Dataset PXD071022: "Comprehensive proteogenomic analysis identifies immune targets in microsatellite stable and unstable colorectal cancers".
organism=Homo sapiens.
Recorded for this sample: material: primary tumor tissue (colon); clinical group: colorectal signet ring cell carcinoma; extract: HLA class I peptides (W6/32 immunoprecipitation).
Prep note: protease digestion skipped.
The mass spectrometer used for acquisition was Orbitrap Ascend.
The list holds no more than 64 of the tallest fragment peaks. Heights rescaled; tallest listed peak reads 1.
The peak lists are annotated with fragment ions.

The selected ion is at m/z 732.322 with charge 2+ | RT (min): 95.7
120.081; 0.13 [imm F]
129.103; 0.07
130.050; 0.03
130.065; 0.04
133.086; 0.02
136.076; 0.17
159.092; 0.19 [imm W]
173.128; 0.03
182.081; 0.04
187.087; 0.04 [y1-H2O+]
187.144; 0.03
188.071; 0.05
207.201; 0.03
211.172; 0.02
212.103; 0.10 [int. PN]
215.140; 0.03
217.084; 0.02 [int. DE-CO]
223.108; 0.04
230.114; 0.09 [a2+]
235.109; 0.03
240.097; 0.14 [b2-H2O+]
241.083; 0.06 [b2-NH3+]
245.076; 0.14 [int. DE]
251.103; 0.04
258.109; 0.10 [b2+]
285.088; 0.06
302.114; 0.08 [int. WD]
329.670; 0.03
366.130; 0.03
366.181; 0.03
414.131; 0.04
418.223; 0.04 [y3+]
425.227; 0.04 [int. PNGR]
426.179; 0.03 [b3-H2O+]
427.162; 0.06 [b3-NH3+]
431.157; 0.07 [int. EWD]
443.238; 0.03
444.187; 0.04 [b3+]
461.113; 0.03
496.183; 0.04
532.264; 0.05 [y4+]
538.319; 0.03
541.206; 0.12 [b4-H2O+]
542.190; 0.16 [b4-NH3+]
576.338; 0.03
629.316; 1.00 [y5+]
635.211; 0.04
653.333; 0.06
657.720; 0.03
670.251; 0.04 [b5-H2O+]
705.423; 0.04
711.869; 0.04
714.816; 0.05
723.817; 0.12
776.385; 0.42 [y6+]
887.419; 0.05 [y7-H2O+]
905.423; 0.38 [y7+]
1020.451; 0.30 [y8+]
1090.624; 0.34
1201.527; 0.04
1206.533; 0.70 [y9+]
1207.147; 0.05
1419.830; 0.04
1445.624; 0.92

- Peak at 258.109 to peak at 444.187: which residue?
  The match is tryptophan (W): gap 186.078, residue mass 186.079.

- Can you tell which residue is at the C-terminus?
  W, tryptophan.

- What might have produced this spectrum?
  1. QEWDEFPNGRW: 0.99